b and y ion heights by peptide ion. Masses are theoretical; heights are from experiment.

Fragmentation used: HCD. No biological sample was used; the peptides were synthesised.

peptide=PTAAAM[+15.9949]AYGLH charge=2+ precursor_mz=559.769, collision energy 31
156.077|999 y1
199.108|480 b2
269.161|90 y2
270.145|290 b3
326.182|230 y3
341.182|230 b4
354.163|20 y6 2+
389.681|50 y7 2+
412.219|90 b5
425.200|50 y8 2+
460.718|50 y9 2+
489.246|200 y4
511.242|50 y10 2+
559.254|500 b6
630.292|70 b7
707.318|180 y6
778.355|320 y7
793.355|20 b8
849.392|300 y8
850.376|150 b9
920.429|500 y9
963.460|30 b10
1021.477|310 y10

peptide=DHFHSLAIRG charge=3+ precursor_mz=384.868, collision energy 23
173.116|10 y3 2+
232.140|40 y2
253.093|250 b2
265.176|40 y5 2+
269.114|240 b4 2+
308.692|50 y6 2+
312.630|290 b5 2+
345.224|190 y3
369.172|90 b6 2+
377.222|90 y7 2+
400.162|120 b3
404.690|40 b7 2+
416.262|999 y4
450.756|250 y8 2+
519.286|20 y9 2+
529.346|300 y5
537.220|170 b4
616.378|240 y6
624.253|90 b5

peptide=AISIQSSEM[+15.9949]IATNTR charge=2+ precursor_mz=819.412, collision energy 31
175.119|100 y1
185.128|360 b2
272.160|589 b3
276.167|100 y2
385.245|80 b4
390.210|190 y3
491.257|410 y4
513.303|40 b5
562.294|639 y5
600.335|20 b6
627.293|90 y11 2+
675.378|250 y6
683.835|40 y12 2+
822.414|220 y7
951.456|230 y8
963.445|20 b9
1038.488|460 y9
1125.521|999 y10
1253.579|629 y11
1366.663|50 y12
1453.695|120 y13

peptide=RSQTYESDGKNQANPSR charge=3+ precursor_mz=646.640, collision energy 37
175.119|180 y1
262.151|100 y2
359.204|949 y3
372.199|90 b3
473.247|350 y4
636.310|250 b5
672.342|999 y6
765.353|430 b6
852.385|140 b7
914.480|90 y8
967.412|549 b8
971.502|150 y9
1024.433|390 b9
1086.529|80 y10
1152.528|50 b10
1173.561|80 y11

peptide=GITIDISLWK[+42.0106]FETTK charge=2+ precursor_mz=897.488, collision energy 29
171.113|270 b2
272.160|569 b3
349.208|120 y3
478.251|230 y4
500.271|260 b5
625.319|330 y5
795.425|450 y6
981.504|619 y7
1094.588|350 y8
1181.620|999 y9
1409.731|509 y11